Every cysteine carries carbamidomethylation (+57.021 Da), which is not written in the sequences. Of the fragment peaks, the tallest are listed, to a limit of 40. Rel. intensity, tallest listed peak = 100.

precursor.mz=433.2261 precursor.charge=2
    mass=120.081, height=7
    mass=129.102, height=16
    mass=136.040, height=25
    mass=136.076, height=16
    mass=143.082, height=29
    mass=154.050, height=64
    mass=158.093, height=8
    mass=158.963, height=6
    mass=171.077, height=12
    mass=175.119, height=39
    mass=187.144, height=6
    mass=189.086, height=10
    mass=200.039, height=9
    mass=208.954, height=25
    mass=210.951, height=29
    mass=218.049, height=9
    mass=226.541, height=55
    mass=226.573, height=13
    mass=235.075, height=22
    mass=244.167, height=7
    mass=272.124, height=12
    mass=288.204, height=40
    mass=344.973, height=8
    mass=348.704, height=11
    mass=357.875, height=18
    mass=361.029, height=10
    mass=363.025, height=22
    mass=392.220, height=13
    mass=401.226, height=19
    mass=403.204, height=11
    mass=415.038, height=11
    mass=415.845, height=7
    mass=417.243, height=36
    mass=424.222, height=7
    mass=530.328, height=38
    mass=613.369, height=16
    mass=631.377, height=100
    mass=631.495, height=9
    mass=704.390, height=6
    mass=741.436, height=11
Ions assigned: 158.09 is y1-NH3, 171.08 is b2-CH4SO, 175.12 is y1, 235.08 is b2, 272.12 is b3-CH4SO, 288.20 is y2, 401.23 is prec-CH4SO 2+, 417.24 is y3, 424.22 is prec-H2O 2+, 530.33 is y4, 613.37 is y5-H2O, 631.38 is y5
Best hit: SM(ox)TIEIR - high
Formula: C35H64N10O13S
Intensity explained: 43%
Bonds covered: 5 of 6
From protein: Succinate dehydrogenase [ubiquinone] flavoprotein subunit, mitochondrial (FOMPIDRAFT_1024584, S8E591)
Observed mass: 864.438 Da
Residues whose order the peaks leave open: S1-M2

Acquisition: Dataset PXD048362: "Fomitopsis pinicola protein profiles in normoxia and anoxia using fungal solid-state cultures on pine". Sample from Fomitopsis pinicola. Cleavage enzyme: trypsin. Instrument: Orbitrap Exploris 480.